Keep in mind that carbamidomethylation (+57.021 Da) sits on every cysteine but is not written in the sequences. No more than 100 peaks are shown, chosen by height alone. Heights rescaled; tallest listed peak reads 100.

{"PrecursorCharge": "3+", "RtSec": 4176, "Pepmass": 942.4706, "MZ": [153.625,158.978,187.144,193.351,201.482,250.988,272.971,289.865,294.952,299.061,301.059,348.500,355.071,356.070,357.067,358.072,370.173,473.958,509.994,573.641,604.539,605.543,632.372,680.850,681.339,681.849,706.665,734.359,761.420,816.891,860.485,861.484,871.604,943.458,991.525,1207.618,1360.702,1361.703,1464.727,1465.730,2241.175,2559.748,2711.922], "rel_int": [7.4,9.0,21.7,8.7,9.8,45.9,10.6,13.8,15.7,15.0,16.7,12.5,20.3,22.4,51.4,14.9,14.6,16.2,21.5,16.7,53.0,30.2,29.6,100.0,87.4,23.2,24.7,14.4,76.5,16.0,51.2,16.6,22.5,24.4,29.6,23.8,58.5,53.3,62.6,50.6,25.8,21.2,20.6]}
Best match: TIGLGLHSLEADQEPGSQMVEASLSVR at M+1 0.40 or TIGLGLHSLEADQ[Deamidated]EPGSQMVEASLSVR 0.15 or TIGLGLHSLEADQEPGSQ[Deamidated]MVEASLSVR 0.05
Fragment annotation (best match): 632.37 = y6, 761.42 = y7, 860.49 = y8, 991.53 = y9, 1360.70 = y13, 680.85 = y13(2+), 1207.62 = b12, 1464.73 = b14, 187.14 = a2, 370.17 = internal-PGSQ, 861.48 = y8 13C, 1361.70 = y13 13C, 1465.73 = b14 13C

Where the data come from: Sample origin: Homo sapiens. Fragmentation by HCD.